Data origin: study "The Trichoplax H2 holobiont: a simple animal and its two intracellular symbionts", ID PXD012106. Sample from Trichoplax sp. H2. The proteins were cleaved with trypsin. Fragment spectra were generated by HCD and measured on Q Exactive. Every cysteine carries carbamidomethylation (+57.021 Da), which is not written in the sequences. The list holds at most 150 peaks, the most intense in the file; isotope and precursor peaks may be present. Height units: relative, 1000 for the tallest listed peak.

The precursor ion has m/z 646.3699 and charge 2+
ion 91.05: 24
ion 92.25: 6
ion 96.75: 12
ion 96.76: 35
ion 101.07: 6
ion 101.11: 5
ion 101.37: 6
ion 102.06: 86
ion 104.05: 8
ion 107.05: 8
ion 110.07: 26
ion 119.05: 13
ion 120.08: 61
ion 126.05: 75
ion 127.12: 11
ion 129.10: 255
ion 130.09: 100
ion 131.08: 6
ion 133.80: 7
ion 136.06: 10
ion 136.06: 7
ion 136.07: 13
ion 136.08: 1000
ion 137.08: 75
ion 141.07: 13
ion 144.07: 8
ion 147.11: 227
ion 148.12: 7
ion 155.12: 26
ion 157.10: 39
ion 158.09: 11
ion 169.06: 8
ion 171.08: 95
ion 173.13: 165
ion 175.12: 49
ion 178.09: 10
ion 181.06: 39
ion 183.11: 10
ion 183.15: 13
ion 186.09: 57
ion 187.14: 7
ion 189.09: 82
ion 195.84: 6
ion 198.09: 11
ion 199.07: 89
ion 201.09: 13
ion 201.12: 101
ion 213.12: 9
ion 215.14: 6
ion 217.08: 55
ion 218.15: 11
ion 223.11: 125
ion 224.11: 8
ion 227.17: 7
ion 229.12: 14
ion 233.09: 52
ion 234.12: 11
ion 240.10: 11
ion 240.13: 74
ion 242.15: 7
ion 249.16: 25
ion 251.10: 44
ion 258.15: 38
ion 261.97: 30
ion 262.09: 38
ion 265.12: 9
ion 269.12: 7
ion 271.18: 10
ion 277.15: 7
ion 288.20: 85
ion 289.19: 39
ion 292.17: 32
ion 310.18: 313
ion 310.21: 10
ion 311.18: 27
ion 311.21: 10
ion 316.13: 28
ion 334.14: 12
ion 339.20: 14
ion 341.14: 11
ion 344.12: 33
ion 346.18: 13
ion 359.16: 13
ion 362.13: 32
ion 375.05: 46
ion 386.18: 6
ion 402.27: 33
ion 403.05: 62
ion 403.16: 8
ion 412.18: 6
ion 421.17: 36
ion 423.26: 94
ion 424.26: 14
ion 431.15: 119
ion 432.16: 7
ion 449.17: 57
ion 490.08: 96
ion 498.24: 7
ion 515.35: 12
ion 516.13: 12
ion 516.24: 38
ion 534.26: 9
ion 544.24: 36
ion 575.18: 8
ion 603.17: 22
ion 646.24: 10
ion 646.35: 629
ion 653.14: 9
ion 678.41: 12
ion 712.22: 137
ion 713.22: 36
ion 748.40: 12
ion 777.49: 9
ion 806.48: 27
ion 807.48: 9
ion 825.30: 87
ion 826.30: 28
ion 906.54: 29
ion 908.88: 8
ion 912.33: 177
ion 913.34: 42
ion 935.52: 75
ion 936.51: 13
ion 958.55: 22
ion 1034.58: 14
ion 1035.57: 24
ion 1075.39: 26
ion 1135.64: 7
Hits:
1. GVTVEQYILAAK (0.90)
Modified residues: none
Elemental formula: C59H98N14O18
Theoretical neutral mass: 1290.7184 Da
Intensity explained: 37%
Backbone bonds with an ion: 10 of 11
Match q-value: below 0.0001
Residues whose order the peaks leave open: G1-V2
Labelled peaks:
y1	147.11
y2	218.15
y3	289.19
y4	402.27
y5	515.35
y6	678.41
y7	806.48
y8	935.52
y9	1034.58
y10	1135.64
b2	157.10
b3	258.15
y1-NH3	130.09
y2-NH3	201.12
y3-H2O	271.18
b3-H2O	240.13
b4-H2O	339.20
a2	129.10
internal-EQY-H2O	403.16
internal-EQY	421.17
internal-EQYI	534.26
immonium Q	101.07
immonium K	101.11
immonium E	102.06
immonium Y	136.08
immonium Y isotope	137.08
y1 isotope	148.12
y7 isotope	807.48
y8 isotope	936.51